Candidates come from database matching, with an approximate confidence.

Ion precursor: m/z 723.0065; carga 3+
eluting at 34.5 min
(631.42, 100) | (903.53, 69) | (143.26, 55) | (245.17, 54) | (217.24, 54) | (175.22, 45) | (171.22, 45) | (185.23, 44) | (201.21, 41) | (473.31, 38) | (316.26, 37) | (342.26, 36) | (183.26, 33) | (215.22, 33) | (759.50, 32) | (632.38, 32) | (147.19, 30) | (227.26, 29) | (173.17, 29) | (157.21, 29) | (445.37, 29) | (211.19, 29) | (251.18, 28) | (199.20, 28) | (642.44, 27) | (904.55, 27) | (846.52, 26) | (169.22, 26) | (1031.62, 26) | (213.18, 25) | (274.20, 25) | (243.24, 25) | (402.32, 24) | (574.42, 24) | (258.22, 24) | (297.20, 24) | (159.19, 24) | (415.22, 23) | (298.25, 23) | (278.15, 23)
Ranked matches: {"GLEDYNPFAEQGSQGTAQVR": "99%"}
Modified residues: none
Chemical formula: C92H139N27O34
Precursor error: -0.0 ppm
Share of listed intensity explained: 48%
Species: Apis mellifera
Residues whose order the peaks leave open: G1-L2, E3-D4, Y5-E10
Peak labels: 175.22: y1 | 274.20: y2 | 402.32: y3 | 473.31: y4 | 574.42: y5 | 631.42: y6 | 316.26: y6^2 | 759.50: y7 | 846.52: y8 | 903.53: y9 | 1031.62: y10 | 171.22: b2 | 415.22: b4 | 157.21: y1-H2O | 143.26: a2 | 632.38: y6+i | 904.55: y9+i

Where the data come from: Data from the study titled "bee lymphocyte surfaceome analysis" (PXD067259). Taxonomy: Apis mellifera. The sample: material: hemocytes; extract: cell-surface tryptic shaving peptides. Enzyme used for proteolysis: trypsin. Which instrument and fragmentation? Orbitrap Exploris 240 and HCD. Fragment masses are of low resolution, good to about 0.5 m/z.